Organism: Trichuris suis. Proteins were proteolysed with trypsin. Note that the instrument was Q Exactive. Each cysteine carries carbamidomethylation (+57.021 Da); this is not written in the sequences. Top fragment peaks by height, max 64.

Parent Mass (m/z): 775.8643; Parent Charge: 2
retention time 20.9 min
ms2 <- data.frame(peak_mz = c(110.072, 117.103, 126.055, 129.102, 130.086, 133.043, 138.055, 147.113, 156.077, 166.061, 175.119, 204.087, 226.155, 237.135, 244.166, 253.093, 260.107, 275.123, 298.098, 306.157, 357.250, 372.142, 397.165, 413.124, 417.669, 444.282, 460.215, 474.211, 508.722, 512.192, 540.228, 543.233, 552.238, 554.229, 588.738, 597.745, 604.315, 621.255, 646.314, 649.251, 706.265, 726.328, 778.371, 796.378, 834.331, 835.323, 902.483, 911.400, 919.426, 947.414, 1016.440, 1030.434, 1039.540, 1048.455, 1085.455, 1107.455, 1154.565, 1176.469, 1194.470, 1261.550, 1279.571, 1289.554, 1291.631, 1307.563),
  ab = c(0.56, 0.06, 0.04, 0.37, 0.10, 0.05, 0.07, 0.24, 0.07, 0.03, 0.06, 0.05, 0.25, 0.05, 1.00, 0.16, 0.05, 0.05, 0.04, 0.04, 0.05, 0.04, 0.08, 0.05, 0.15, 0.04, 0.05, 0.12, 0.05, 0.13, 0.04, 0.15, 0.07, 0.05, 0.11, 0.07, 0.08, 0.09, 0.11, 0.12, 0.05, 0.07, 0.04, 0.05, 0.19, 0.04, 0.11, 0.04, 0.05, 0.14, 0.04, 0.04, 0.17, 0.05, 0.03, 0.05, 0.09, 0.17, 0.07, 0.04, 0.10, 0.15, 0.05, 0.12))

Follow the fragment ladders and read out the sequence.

The neutral mass is 1549.714 Da for the 2+ precursor at m/z 775.8643.

y series read C-terminus first; origin at water plus a proton (19.018):
y1 147.113: +128.095 = K
y2 244.166: +97.053 = P
y3 357.250: +113.084 = L/I
y4 444.282: +87.032 = S
y5 604.315: +160.033 = C(+57.02)
y 902.483: +298.168 = residues left unassigned
y 1039.540: +137.057 = H
y 1154.565: +115.025 = D
y 1291.631: +137.066 = H
Mass difference, last y ion to MH+: 259.09 = perhaps C(+57.02) + V, or M + Q (order unknown)

In the b series, reading runs from the N-terminus and begins at a proton (1.007):
b2 260.107: +259.100 = perhaps C(+57.02) + V, or M + Q (order unknown)
b3 397.165: +137.058 = H
b4 512.192: +115.027 = D
b5 649.251: +137.059 = H
b6 706.265: +57.014 = G
b7 834.331: +128.066 = Q
b8 947.414: +113.083 = L/I
b9 1107.455: +160.041 = C(+57.02)
b10 1194.470: +87.015 = S
b11 1307.563: +113.093 = L/I
From the final b ion to the full peptide (MH+, water subtracted): 225.15 = perhaps K + P (order unknown)

What the steps support is [259.100 Da]HDHGQLCSLPK; they leave the rest open. Each L may be isoleucine.

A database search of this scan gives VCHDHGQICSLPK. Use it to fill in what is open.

VC(+57.02) accounts for the 259.100 gap (calc. 259.099).
Calculated mass 1549.713 Da; observed 1549.714 Da.

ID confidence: firm, 99%
Peak annotations:
147.113 y1
244.166 y2
357.250 y3
444.282 y4
604.315 y5
902.483 y8
1039.540 y9
1154.565 y10
1291.631 y11
646.314 y11++
726.328 y12++
260.107 b2
397.165 b3
512.192 b4
649.251 b5
706.265 b6
834.331 b7
417.669 b7++
947.414 b8
474.211 b8++
1107.455 b9
554.229 b9++
1194.470 b10
597.745 b10++
1307.563 b11
129.102 y1-H2O
130.086 y1-NH3
226.155 y2-H2O
1176.469 b10-H2O
588.738 b10-H2O++
1289.554 b11-H2O
621.255 a5
919.426 a8
1279.571 a11
253.093 internal HD
298.098 internal CH
413.124 internal CHD
110.072 imm(H)
133.043 imm(C(cam))